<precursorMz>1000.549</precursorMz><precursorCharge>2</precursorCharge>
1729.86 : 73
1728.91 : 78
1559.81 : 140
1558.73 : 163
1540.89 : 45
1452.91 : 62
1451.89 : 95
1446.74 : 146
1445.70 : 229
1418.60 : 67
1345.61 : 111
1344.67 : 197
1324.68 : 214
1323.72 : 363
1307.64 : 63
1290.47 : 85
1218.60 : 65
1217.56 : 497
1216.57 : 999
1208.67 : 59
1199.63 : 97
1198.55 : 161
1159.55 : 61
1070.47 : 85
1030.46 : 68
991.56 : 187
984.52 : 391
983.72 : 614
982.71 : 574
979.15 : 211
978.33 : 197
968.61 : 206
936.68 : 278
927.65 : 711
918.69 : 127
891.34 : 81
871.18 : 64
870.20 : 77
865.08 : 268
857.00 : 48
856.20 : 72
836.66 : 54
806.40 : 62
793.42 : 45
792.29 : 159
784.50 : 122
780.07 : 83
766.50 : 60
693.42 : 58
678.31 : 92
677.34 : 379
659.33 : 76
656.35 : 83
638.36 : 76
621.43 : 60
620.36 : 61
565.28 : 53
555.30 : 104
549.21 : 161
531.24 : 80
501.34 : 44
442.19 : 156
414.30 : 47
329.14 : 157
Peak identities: 329.14 (b3); 414.30 (a4); 442.19 (b4); 531.24 (y5-H2O); 549.21 (y5); 555.30 (b5); 638.36 (b6-H2O); 656.35 (b6); 659.33 (y6-H2O); 677.34 (y6); 678.31 (y6 isotope); 766.50 (b7-H2O); 780.07 (y14^2); 784.50 (b7); 792.29 (y7); 793.42 (y7 isotope); 836.66 (y15^2); 865.08 (y16^2); 891.34 (y8); 927.65 (b17^2); 991.56 (p-H2O^2); 1198.55 (y11-H2O); 1199.63 (y11-H2O isotope); 1208.67 (b11); 1216.57 (y11); 1217.56 (y11 isotope); 1323.72 (b12); 1324.68 (b12 isotope); 1344.67 (y12); 1345.61 (y12 isotope); 1445.70 (y13); 1446.74 (y13 isotope); 1451.89 (b13); 1452.91 (b13 isotope); 1540.89 (y14-H2O); 1558.73 (y14); 1559.81 (y14 isotope); 1728.91 (y16); 1729.86 (y16 isotope)
Best hit: [+57.0215]-TIGILTKPDLVDKGTEDK
Est. probability: 0.75
Next best: another sequence or form [0.25]

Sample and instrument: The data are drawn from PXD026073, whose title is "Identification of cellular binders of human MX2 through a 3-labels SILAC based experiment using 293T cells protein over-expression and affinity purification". In terms of species, the sample is from Homo sapiens. Recorded for this sample: strain: 293T; material: cell lysate; extract: streptavidin affinity purification. Proteolysis was carried out with trypsin. Acquisition instrument: LTQ Orbitrap Velos. Fragment masses are of low resolution, good to about 0.5 m/z.